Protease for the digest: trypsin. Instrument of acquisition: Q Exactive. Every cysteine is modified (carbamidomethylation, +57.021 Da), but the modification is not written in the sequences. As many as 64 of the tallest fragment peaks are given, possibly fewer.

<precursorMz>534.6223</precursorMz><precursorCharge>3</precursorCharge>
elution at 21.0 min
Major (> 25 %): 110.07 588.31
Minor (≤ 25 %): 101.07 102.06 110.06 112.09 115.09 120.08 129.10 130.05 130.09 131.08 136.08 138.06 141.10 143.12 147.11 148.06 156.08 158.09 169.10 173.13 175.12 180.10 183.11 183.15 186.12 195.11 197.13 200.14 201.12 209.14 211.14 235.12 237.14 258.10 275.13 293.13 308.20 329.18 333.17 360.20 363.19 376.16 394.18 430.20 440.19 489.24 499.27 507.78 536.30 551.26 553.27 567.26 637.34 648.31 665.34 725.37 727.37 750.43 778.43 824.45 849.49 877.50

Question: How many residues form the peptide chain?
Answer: 13 residues long.

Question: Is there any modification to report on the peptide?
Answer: Modifications to report: none.

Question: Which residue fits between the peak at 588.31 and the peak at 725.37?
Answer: Spacing 137.06 -> histidine (H), residue mass 137.06.

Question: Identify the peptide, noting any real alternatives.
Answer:
1. RHLEEIVHVEQGR, probability 99%

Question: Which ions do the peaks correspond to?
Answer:
101.07 imm. Q
102.06 imm. E
110.07 imm. H
112.09 imm. R-NH3
158.09 y1-NH3
175.12 y1
209.14 int VH-CO
237.14 int VH
333.17 b5^2
360.20 y3
363.19 y6^2
489.24 y4
499.27 b8-NH3^2
507.78 b8^2
536.30 b4
588.31 y5
648.31 b5-NH3
665.34 b5
725.37 y6
750.43 a6
778.43 b6
824.45 y7
849.49 a7
877.50 b7

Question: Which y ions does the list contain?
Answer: y1, y3, y4, y5, y6 and y7.

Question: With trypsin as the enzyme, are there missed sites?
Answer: 1, after R1.